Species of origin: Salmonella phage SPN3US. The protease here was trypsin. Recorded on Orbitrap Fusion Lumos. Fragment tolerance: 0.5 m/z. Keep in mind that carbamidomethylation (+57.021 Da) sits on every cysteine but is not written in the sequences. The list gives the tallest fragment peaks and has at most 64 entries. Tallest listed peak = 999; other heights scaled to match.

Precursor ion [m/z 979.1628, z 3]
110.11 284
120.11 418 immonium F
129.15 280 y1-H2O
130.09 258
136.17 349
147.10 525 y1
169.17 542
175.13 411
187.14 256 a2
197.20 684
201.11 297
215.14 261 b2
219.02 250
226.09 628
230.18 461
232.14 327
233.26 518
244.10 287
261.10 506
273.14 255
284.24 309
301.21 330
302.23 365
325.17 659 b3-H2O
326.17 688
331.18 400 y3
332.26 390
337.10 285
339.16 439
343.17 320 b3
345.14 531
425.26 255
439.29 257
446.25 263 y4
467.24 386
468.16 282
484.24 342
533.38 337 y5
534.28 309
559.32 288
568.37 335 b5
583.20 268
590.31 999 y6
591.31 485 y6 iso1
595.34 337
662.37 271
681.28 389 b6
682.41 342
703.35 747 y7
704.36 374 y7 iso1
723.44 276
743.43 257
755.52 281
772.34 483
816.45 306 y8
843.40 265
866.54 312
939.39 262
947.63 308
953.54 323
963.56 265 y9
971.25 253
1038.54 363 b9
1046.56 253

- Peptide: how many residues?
  Length: 26 residues.

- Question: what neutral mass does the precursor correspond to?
  The neutral mass is 2934.467 Da, from (m/z − 1.00728) × 3.

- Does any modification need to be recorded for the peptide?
  Yes, as follows: oxidation on M17.

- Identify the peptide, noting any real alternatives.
  ITQPQIQQTQDVTQDTM(ox)FLLGSDALK (99%)

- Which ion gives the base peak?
  m/z 590.31 is labelled y6, which refers to the last 6 residues (GSDALK), charge 1+.

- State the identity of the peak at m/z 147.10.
  m/z 147.10 is assigned as y1, that is, the last residue (K), charge 1+.

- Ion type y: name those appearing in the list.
  y1, y3, y4, y5, y6, y7, y8 and y9.